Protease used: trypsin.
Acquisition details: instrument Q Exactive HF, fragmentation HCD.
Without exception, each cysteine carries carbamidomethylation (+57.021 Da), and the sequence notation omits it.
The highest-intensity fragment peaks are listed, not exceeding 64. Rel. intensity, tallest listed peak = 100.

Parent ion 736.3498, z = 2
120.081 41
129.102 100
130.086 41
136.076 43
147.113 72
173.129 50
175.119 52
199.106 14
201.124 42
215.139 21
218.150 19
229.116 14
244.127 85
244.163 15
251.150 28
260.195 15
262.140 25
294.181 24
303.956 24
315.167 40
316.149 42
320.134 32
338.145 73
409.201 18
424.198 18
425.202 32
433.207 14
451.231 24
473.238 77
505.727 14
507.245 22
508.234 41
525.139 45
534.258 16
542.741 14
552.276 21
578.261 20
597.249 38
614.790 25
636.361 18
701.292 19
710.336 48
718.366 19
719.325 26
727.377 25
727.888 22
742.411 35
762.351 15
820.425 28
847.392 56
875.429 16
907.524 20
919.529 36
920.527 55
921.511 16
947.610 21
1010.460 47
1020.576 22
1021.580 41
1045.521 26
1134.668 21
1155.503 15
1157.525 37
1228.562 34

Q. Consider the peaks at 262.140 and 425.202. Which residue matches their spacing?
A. Peak-to-peak difference 163.062; matches tyrosine (Y), residue mass 163.063.

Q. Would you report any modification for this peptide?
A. No.

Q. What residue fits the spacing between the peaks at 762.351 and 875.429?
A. The difference is 113.078, which corresponds to leucine or isoleucine (L/I), residue mass 113.084.

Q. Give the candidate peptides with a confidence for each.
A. SGVAFYHLGDYDK [99%]

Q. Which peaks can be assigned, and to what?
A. [(120.081, "imm. F"), (129.102, "y1-H2O"), (130.086, "y1-NH3"), (136.076, "imm. Y"), (147.113, "y1"), (244.127, "b3"), (262.140, "y2"), (315.167, "b4"), (424.198, "y7^2"), (425.202, "y3"), (505.727, "y8^2"), (597.249, "y5"), (614.790, "y10^2"), (710.336, "y6"), (762.351, "b7"), (847.392, "y7"), (875.429, "b8"), (1010.460, "y8"), (1157.525, "y9"), (1228.562, "y10")]
Likely interfering peptide: EAHLTPYSLQAIK [z=2] - y2 260.195, b3 338.145, b4 451.231, b5 552.276, y9 1020.576